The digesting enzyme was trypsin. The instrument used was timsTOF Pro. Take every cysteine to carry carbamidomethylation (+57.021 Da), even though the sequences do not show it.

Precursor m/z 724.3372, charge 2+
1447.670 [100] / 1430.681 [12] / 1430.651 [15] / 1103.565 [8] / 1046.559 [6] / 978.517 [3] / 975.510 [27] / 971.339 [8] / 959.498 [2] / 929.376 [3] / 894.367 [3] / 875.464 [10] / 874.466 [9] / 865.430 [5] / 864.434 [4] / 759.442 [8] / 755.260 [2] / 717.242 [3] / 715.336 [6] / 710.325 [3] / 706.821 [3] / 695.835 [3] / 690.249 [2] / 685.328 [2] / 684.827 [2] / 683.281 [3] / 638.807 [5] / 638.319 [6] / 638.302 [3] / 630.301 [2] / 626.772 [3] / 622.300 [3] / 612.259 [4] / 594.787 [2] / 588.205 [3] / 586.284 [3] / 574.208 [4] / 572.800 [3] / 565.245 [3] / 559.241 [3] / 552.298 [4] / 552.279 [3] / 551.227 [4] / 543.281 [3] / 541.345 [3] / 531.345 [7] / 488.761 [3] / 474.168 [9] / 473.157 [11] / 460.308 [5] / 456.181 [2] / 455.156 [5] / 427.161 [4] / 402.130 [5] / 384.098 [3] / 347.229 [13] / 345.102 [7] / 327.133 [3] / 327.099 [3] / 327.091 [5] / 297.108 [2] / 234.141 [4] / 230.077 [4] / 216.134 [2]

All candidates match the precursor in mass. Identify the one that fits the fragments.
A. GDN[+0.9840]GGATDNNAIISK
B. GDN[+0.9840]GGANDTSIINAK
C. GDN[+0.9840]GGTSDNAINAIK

A - GDN[+0.9840]GGATDNNAIISK.

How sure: 95%
Ion assignments:
216.134 → y2-H2O
230.077 → internal-N[+0.9840]GG
234.141 → y2
327.091 → b4-H2O
345.102 → b4
347.229 → y3
402.130 → b5
455.156 → b6-H2O
460.308 → y4
473.157 → b6
531.345 → y5
543.281 → y11-H2O(2+)
552.279 → y11(2+)
574.208 → b7
638.319 → y13(2+)
695.835 → y14(2+)
715.336 → parent-H2O(2+)
759.442 → y7
874.466 → y8
875.464 → y8 iso1
971.339 → b11-NH3
975.510 → y9
1046.559 → y10
1103.565 → y11
1447.670 → parent